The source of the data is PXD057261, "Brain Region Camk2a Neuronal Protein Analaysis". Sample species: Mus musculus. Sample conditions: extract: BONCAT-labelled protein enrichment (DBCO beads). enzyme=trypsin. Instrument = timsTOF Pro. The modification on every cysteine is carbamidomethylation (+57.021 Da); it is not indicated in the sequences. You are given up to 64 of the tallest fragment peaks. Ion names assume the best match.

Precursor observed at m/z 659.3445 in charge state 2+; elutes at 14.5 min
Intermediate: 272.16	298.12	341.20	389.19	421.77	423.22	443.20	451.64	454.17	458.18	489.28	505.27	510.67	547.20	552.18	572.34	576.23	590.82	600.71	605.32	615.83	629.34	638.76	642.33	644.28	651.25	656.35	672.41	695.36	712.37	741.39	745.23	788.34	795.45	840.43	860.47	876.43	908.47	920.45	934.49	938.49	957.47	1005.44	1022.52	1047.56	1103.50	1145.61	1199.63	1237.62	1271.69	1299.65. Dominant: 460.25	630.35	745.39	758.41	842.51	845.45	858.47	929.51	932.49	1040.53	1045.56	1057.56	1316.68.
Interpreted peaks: b3 (389.19), b4-NH3 (443.20), y4 (460.25), y6 (630.35), y7 (745.39), b8-H2O (840.43), y8 (858.47), y9 (929.51), y10-NH3 (1040.53), y10 (1057.56)
Leading candidate: M[+15.9949]IQAIDGINAQK
Est. probability: 99%
Chemical formula: C55H96N16O19S
Error: -1.1 ppm
Intensity explained: 27%
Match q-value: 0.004
Protein: Adenylate cyclase type 2 (Adcy2, Q80TL1)
Location: 556-567
Order not shown by the fragments: M1-I2, G7-I8, N9-K12